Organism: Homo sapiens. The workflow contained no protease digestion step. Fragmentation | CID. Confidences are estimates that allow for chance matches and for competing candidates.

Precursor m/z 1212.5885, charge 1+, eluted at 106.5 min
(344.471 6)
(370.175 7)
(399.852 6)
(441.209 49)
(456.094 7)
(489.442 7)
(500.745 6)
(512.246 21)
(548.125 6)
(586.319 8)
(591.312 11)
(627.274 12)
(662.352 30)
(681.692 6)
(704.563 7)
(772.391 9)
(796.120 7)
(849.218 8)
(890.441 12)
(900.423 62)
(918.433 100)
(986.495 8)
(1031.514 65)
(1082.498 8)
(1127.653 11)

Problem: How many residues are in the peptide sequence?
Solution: 10 amino acid residues.

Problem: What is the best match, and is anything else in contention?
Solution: [+42.0106]-AQQAADKYLY
Conf.: 99%

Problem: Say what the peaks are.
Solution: 918.433 (b8) | 1031.514 (b9) | 900.423 (b8-H2O) | 441.209 (b4) | 512.246 (b5) | 627.274 (b6) | 890.441 (a8) | 772.391 (y6) | 586.319 (y4) | 370.175 (b3)

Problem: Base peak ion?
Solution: The ion observed at m/z 918.433 is b8. It represents the first 8 residues (AQQAADKY), charge 1+.

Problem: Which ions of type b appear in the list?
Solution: b3, b4, b5, b6, b8 and b9.

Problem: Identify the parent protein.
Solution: Myosin-9 (MYH9, P35579), residues 2 to 11.